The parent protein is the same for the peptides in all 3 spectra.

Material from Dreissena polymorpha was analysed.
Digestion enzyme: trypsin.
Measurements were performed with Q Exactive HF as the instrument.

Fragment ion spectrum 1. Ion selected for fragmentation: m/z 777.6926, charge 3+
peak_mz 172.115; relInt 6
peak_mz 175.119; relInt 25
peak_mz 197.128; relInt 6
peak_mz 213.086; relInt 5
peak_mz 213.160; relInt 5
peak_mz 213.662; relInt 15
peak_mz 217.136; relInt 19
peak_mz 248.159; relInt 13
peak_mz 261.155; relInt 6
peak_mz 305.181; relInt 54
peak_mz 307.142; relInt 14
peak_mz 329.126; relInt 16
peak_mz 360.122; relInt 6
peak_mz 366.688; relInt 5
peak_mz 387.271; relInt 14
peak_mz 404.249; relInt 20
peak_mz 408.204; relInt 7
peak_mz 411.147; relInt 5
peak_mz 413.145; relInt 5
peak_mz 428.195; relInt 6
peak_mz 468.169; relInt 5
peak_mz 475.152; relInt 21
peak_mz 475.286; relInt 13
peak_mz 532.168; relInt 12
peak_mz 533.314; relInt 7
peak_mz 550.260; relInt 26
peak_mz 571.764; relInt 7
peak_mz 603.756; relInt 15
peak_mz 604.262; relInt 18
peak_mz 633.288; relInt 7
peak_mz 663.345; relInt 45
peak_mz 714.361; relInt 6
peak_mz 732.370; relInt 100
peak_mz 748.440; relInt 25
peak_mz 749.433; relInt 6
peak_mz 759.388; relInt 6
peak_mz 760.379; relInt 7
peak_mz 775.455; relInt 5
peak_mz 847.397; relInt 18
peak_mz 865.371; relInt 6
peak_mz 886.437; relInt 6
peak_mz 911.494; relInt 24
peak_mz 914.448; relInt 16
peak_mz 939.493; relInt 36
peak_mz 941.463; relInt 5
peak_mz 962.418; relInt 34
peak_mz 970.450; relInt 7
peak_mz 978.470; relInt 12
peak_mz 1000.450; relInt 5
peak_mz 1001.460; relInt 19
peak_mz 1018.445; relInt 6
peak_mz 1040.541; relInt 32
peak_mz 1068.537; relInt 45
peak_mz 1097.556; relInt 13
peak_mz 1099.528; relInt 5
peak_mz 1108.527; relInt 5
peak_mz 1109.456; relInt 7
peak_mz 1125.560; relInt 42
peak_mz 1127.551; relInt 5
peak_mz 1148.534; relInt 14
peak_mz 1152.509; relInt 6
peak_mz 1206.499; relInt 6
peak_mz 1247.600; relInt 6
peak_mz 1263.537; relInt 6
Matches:
1. YRTELLYEGPM(+15.99)DDPC(+57.02)AVGTK (0.99)
Explained peaks:
213.086	int. DP
248.159	y2
305.181	y3
329.126	int. PC(+57.02)A
360.122	int. PM(+15.99)D
366.688	y7^2
404.249	y4
428.195	int. PC(+57.02)AV
475.286	y5
550.260	b4
571.764	y11-64^2
603.756	y11^2
604.262	y11^2+i
663.345	b5
714.361	y7-18
732.370	y7
847.397	y8
911.494	a7
939.493	b7
962.418	y9
1040.541	a8
1068.537	b8
1097.556	a9
1108.527	b9-17
1109.456	y10
1125.560	b9
1206.499	y11
1263.537	y12

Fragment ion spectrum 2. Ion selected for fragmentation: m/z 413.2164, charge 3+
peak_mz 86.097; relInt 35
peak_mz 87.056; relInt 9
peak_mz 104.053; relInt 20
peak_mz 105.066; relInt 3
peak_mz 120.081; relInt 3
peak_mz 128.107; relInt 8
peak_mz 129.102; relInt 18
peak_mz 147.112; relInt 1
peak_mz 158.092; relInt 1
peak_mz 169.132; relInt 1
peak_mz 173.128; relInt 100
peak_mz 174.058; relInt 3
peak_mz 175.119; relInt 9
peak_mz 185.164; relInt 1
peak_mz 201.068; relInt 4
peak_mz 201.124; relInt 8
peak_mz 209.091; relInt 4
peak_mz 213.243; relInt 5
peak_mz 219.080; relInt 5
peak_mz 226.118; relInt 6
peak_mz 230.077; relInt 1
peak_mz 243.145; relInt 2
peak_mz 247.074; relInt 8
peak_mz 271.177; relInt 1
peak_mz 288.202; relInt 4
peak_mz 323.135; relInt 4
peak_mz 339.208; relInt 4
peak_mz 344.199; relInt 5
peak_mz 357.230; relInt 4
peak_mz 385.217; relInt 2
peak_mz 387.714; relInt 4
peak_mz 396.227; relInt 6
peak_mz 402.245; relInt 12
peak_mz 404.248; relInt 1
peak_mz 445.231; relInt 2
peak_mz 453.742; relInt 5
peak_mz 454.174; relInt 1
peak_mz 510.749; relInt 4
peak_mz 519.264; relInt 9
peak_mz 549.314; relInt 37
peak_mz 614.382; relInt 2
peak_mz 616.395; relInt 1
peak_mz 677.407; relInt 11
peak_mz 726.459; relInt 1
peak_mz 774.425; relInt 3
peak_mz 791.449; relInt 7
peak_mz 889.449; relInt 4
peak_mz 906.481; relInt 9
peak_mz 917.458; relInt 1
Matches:
1. SIMDNKFNIR (0.99)
Explained peaks:
86.097	immonium L/I
87.056	immonium N
104.053	immonium M
120.081	immonium F
158.092	y1-17
173.128	a2
175.119	y1
201.124	b2
219.080	int. MD-28
230.077	int. DN
243.145	int. NK
247.074	int. MD
271.177	y2-17
288.202	y2
339.208	y5^2
385.217	y3-17
387.714	y6-17^2
396.227	y6^2
402.245	y3
445.231	y7-17^2
453.742	y7^2
510.749	y8-17^2
519.264	y8^2
549.314	y4
677.407	y5
774.425	y6-17
791.449	y6
889.449	y7-17
906.481	y7

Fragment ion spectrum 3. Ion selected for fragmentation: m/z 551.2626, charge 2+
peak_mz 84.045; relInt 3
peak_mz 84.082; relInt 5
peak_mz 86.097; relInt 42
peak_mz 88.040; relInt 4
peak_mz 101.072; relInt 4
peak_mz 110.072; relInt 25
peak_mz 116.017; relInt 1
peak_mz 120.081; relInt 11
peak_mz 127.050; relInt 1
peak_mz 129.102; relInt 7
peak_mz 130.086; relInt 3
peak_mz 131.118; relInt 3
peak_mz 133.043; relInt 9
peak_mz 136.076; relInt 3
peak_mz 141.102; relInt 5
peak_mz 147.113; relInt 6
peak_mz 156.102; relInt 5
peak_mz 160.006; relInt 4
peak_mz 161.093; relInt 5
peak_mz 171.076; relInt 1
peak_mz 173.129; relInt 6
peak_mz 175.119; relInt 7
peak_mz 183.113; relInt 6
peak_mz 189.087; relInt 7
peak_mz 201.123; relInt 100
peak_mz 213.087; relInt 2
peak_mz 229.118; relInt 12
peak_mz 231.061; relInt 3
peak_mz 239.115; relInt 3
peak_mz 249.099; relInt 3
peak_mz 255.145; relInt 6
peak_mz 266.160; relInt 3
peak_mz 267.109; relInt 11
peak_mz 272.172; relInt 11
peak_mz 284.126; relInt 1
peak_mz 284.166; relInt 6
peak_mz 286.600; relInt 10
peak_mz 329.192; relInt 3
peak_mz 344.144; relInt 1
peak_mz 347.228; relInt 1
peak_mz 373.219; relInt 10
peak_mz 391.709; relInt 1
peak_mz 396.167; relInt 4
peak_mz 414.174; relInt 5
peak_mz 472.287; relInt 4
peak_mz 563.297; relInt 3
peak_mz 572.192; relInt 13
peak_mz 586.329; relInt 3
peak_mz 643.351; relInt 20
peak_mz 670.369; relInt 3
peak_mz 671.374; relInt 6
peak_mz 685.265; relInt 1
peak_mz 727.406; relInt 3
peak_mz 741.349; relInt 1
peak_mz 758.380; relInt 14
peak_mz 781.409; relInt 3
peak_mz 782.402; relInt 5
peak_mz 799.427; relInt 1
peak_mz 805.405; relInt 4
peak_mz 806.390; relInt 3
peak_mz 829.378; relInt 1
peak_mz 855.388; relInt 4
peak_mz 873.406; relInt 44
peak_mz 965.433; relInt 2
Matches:
1. DIDDGNVTPR (0.99)
Explained peaks:
86.097	immonium L/I
88.040	a1
175.119	y1
201.123	a2
229.118	b2
231.061	int. DD
255.145	y2-17
272.172	y2
344.144	b3
373.219	y3
472.287	y4
586.329	y5
643.351	y6
741.349	y7-17
758.380	y7
855.388	y8-18
873.406	y8

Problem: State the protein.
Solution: Tr-type G domain-containing protein (DPMN_107685, A0A9D4K7C8).

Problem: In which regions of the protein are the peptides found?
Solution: SIMDNKFNIR (11-20), YRTELLYEGPMDDPCAVGTK (361-380), DIDDGNVTPR (610-619).

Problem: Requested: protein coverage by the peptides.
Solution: The peptides cover 40 of the 689 residues, i.e. 6%.